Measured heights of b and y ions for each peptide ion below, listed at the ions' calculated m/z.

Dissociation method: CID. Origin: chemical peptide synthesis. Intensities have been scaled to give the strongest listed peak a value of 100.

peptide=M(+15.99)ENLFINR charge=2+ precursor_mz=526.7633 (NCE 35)
175.12	6	y_1
277.09	28	b_2
289.16	54	y_2
391.13	25	b_3
402.25	67	y_3
453.25	11	y_7(2+)
504.21	57	b_4
549.31	100	y_4
651.28	19	b_5
662.40	38	y_5
764.36	14	b_6
776.44	65	y_6
878.41	3	b_7
905.48	5	y_7

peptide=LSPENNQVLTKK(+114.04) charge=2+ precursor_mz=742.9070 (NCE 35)
261.16	4	y_1
389.25	4	y_2
490.30	6	y_3
603.38	7	y_4
612.83	1	b_11(2+)
642.85	100	y_10(2+)
686.36	12	y_11(2+)
702.45	4	y_5
830.51	1	y_6
882.43	2	b_8
944.55	2	y_7
995.52	2	b_9
1058.60	2	y_8
1096.56	1	b_10
1224.66	2	b_11
1284.69	1	y_10

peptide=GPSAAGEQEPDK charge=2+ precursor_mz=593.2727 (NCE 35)
242.11	4	b_3
262.14	2	y_2
313.15	7	b_4
359.19	29	y_3
373.17	1	y_6(2+)
384.19	26	b_5
437.20	2	y_8(2+)
441.21	3	b_6
488.24	14	y_4
516.24	5	y_10(2+)
564.76	5	y_11(2+)
570.25	10	b_7
616.29	10	y_5
698.31	7	b_8
745.34	13	y_6
802.36	100	y_7
827.35	18	b_9
873.39	41	y_8
944.43	10	y_9
1031.46	6	y_10
1039.43	5	b_11

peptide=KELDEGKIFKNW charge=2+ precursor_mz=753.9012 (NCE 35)
258.14	9	b_2
319.14	27	y_2
371.23	9	b_3
447.24	24	y_3
486.26	64	b_4
511.28	9	y_8(2+)
530.79	21	b_9(2+)
594.30	94	y_4
615.30	18	b_5
625.33	21	y_10(2+)
651.86	100	b_11(2+)
672.32	15	b_6
689.85	45	y_11(2+)
707.39	21	y_5
800.41	30	b_7
835.48	9	y_6
892.50	33	y_7
913.50	39	b_8
1021.55	67	y_8
1060.57	52	b_9
1136.57	21	y_9
1188.66	55	b_10
1249.66	24	y_10
1378.70	9	y_11

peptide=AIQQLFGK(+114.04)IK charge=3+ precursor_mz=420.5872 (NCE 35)
147.11	5	y_1
185.13	25	b_2
251.67	4	y_3(2+)
260.20	10	y_2
280.18	10	y_4(2+)
313.19	7	b_3
353.72	38	y_5(2+)
410.26	7	y_6(2+)
441.25	15	b_4
474.29	12	y_7(2+)
500.78	12	b_8(2+)
502.33	13	y_3
538.32	100	y_8(2+)
554.33	63	b_5
557.32	4	b_9(2+)
559.36	84	y_4
594.86	4	y_9(2+)
701.40	6	b_6
706.42	18	y_5
819.51	2	y_6

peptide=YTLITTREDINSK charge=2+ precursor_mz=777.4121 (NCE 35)
234.14	8	y_2
265.12	5	b_2
348.19	16	y_3
378.20	6	b_3
425.25	1	b_7(2+)
461.27	51	y_4
481.75	1	y_8(2+)
491.29	3	b_4
532.27	6	y_9(2+)
576.30	11	y_5
588.81	17	y_10(2+)
592.33	2	b_5
603.82	5	b_10(2+)
645.36	37	y_11(2+)
660.84	2	b_11(2+)
695.88	15	y_12(2+)
704.36	5	b_12(2+)
705.34	6	y_6
849.48	8	b_7
861.44	7	y_7
962.49	16	y_8
978.53	14	b_8
1063.54	49	y_9
1093.55	100	b_9
1176.62	16	y_10
1206.64	36	b_10
1289.71	9	y_11
1320.68	30	b_11
1390.75	3	y_12
1407.71	16	b_12

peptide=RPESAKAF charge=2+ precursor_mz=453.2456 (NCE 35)
166.09	23	y_1
237.12	31	y_2
254.16	11	b_2
326.67	2	y_6(2+)
335.19	6	b_6(2+)
365.22	4	y_3
370.71	100	b_7(2+)
375.20	3	y_7(2+)
383.20	5	b_3
436.26	9	y_4
470.24	2	b_4
523.29	4	y_5
541.27	21	b_5
652.33	6	y_6
669.37	67	b_6
740.40	11	b_7
749.38	5	y_7

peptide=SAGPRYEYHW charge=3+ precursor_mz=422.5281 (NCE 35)
159.08	6	b_2
505.22	1	y_3
525.74	7	y_7(2+)
531.24	2	b_9(2+)
554.25	100	y_8(2+)
589.77	5	y_9(2+)

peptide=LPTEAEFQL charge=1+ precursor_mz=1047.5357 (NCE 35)
312.19	2	b_3
407.23	2	y_3
441.23	7	b_4
512.27	13	b_5
536.27	1	y_4
607.31	2	y_5
641.31	40	b_6
736.35	3	y_6
788.38	43	b_7
837.40	3	y_7
916.44	100	b_8
934.45	13	y_8

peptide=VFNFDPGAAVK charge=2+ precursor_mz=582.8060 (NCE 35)
246.18	3	y_2
247.14	23	b_2
317.22	4	y_3
361.19	15	b_3
445.28	1	y_5
508.26	13	b_4
533.27	20	y_10(2+)
542.33	55	y_6
623.28	26	b_5
657.36	42	y_7
804.43	41	y_8
848.39	5	b_8
918.47	100	y_9
919.43	44	b_9
1018.50	9	b_10
1065.54	3	y_10

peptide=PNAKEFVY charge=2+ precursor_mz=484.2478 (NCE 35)
182.08	59	y_1
212.10	8	b_2
281.15	5	y_2
283.14	5	b_3
344.18	2	b_6(2+)
378.70	3	y_6(2+)
393.71	64	b_7(2+)
411.24	5	b_4
428.22	4	y_3
435.72	4	y_7(2+)
540.28	5	b_5
557.26	1	y_4
685.36	4	y_5
687.35	7	b_6
756.39	14	y_6
786.41	100	b_7
870.44	6	y_7

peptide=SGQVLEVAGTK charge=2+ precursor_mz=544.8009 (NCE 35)
248.16	2	y_2
273.12	27	b_3
305.18	24	y_3
359.21	1	y_7(2+)
372.19	36	b_4
376.22	19	y_4
472.77	22	y_9(2+)
475.29	21	y_5
485.27	28	b_5
501.28	2	y_10(2+)
604.33	53	y_6
614.31	11	b_6
713.38	11	b_7
717.41	100	y_7
784.42	22	b_8
816.48	56	y_8
841.44	2	b_9
942.49	5	b_10
944.54	2	y_9

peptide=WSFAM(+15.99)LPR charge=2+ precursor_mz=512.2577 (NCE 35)
272.17	28	y_2
274.12	26	b_2
375.70	19	y_6(2+)
385.26	21	y_3
421.19	2	b_3
492.22	5	b_4
532.29	19	y_4
603.33	37	y_5
639.26	5	b_5
750.40	100	y_6
752.34	9	b_6
837.43	23	y_7

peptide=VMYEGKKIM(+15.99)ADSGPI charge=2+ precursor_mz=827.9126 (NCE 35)
286.18	7	y_3
373.21	21	y_4
394.18	7	b_3
488.24	11	y_5
523.22	14	b_4
538.29	4	y_10(2+)
559.27	14	y_6
566.81	11	y_11(2+)
580.24	7	b_5
584.30	4	b_10(2+)
631.33	7	y_12(2+)
641.81	82	b_11(2+)
685.33	11	b_12(2+)
706.31	21	y_7
708.34	14	b_6
712.86	100	y_13(2+)
713.84	39	b_13(2+)
762.37	21	b_14(2+)
778.38	32	y_14(2+)
819.39	18	y_8
836.43	11	b_7
947.49	43	y_9
949.52	50	b_8
1075.58	11	y_10
1096.55	29	b_9
1132.60	39	y_11
1167.59	21	b_10
1261.65	14	y_12
1282.62	61	b_11
1369.65	11	b_12
1424.71	11	y_13
1426.67	32	b_13